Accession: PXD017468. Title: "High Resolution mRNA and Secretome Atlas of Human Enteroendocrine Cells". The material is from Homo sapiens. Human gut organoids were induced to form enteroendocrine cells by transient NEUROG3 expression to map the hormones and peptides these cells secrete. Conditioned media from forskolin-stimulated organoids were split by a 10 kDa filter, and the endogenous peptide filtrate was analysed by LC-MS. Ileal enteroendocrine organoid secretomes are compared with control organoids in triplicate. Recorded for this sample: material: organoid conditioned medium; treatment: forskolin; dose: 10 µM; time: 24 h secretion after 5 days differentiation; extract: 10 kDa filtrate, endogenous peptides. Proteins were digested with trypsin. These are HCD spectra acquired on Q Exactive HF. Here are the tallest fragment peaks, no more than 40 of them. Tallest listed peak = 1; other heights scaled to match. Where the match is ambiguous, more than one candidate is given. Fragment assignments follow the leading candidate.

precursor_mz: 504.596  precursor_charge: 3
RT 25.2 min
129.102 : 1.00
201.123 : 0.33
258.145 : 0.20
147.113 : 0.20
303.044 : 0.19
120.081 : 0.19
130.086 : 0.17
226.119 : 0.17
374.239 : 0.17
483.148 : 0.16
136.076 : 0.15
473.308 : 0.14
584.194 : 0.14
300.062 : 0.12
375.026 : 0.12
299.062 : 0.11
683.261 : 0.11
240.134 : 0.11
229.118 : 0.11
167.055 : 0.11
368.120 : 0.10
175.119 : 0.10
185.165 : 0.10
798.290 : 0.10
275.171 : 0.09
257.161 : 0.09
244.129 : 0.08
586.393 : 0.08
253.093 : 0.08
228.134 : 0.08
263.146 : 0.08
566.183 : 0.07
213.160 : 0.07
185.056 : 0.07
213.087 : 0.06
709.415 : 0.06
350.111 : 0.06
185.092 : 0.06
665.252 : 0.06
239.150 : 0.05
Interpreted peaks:
- 147.113: y1
- 275.171: y2
- 374.239: y3
- 473.308: y4
- 586.393: y5
- 368.120: b3
- 483.148: b4
- 584.194: b5
- 683.261: b6
- 798.290: b7
- 129.102: y1-H2O
- 130.086: y1-NH3
- 257.161: y2-H2O
- 258.145: y2-NH3
- 350.111: b3-H2O
- 566.183: b5-H2O
- 665.252: b6-H2O
Plausible peptides: {"DDHDTVDKIVVQK": "confident"}
Chemical formula: C64H106N18O24 | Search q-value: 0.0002 | Protein match: Heterogeneous nuclear ribonucleoprotein A3 (HNRNPA3, P51991) | Protein positions: 175-187 | Protein's organism: Homo sapiens | Specificity: one end was not made by the enzyme